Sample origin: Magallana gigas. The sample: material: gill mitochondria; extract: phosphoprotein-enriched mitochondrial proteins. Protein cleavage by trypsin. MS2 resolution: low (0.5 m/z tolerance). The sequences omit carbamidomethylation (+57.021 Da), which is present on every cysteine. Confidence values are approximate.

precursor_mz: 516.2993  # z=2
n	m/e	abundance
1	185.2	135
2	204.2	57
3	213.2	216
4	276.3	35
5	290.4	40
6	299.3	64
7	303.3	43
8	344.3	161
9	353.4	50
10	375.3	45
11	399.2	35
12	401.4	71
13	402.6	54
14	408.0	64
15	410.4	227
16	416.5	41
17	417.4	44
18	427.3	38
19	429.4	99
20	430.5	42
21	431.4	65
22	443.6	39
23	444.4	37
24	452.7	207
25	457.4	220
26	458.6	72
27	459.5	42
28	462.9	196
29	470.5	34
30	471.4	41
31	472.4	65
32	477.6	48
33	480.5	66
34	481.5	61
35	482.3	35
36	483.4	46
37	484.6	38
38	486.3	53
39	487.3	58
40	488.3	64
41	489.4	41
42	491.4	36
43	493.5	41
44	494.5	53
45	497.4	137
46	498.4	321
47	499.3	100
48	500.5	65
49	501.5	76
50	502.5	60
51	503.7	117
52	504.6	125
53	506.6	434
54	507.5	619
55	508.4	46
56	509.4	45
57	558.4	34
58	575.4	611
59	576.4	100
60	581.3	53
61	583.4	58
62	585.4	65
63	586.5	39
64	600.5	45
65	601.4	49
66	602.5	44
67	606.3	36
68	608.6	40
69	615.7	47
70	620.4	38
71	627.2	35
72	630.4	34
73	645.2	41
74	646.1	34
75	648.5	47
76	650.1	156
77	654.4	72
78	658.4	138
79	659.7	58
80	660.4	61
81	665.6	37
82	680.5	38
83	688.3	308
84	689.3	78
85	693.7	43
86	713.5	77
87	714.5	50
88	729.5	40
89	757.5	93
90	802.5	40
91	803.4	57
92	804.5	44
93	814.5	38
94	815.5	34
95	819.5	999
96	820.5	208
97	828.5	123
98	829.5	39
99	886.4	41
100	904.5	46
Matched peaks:
204.2  y2 +GK
303.3  y3 +V
431.4  y5 +GA
575.4  y7 +GS
688.3  y8 +L
819.5  y9 +M
410.4  y9++
213.2  b2 +IV
344.3  b3 +M
457.4  b4 +L
601.4  b6 +GS
658.4  b7 +G
729.5  b8 +A
828.5  b9 +V
802.5  y9-NH3
583.4  b6-H2O
185.2  a2
429.4  a4
507.5  parent-H2O++
458.6  b4 13C
576.4  y7 13C
689.3  y8 13C
820.5  y9 13C
829.5  b9 13C
Hits:
  IVMLGSGAVGK - 99%
PTMs: none
Calculated monoisotopic mass: 1030.5845 Da
Precursor mass error: -0.4 ppm
Intensity explained: 48%
Cleavages seen: 7 of 10
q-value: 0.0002
Precursor neutral mass: 1030.584 Da
Order not shown by the fragments: I1-V2, G5-S6, G10-K11